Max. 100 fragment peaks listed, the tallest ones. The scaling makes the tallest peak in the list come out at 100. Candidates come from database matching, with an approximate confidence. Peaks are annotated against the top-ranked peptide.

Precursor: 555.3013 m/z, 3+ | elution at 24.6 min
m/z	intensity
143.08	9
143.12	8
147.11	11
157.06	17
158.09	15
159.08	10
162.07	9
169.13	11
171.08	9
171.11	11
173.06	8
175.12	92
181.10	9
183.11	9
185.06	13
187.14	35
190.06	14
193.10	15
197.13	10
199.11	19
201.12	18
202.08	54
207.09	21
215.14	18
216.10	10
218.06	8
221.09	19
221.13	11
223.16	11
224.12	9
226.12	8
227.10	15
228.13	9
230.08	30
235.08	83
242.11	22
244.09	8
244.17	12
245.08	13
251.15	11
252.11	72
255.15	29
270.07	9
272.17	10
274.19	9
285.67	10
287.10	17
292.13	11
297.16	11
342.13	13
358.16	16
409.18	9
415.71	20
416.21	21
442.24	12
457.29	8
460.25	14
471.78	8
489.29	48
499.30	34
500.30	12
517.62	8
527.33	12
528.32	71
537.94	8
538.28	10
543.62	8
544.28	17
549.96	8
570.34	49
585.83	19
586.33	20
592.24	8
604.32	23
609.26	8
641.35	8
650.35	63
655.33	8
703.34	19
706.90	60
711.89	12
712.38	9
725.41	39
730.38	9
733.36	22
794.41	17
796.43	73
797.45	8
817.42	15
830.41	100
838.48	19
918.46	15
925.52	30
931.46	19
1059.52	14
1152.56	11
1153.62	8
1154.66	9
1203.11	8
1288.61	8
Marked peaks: y1 (175.12); y4 (499.30); y8(2+) (471.78); y9(2+) (528.32); y10(2+) (585.83); y11(2+) (650.35); y12(2+) (706.90); b2 (252.11); b5 (609.26); y1-NH3 (158.09); y6-NH3 (725.41); y7-NH3 (838.48); y8-NH3 (925.52); y10-NH3 (1153.62); y11-H2O(2+) (641.35); b2-NH3 (235.08); b5-NH3 (592.24); a2 (224.12); internal LED (358.16); y10(2+) M+1 (586.33)
Possible peptides:
1. NHLEDLSISRPVQR	99%
Theoretical neutral mass: 1662.8802 Da; Mass error: +1.1 ppm; Intensity explained: 34%; Backbone bonds with an ion: 7 of 13; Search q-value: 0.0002; Protein: Probable methionine--tRNA ligase, mitochondrial (MMYC01_204223, A0A175W3E3); Location: 254-267; Species: Madurella mycetomatis

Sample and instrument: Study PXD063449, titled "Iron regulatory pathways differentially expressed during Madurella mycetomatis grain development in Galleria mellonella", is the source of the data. Organism(s): Madurella mycetomatis. Mycelia grown 7 days in iron-deplete medium, ground in liquid nitrogen, SDS lysis, FASP tryptic digest; 250 ng peptides on Dionex RSLCnano with Q Exactive, 2 h 13 min gradient, Top15 DDA; Proteome Discoverer search. Sample conditions: strain: MM55; material: mycelia; treatment: iron limitation; time: 7 days; medium: iron-deplete yeast nitrogen base with glucose and glutamine, pH 6.5; extract: SDS lysate, FASP tryptic digest. The digest was prepared with trypsin. Mass spectrometer: Q Exactive. Fragmentation method: HCD.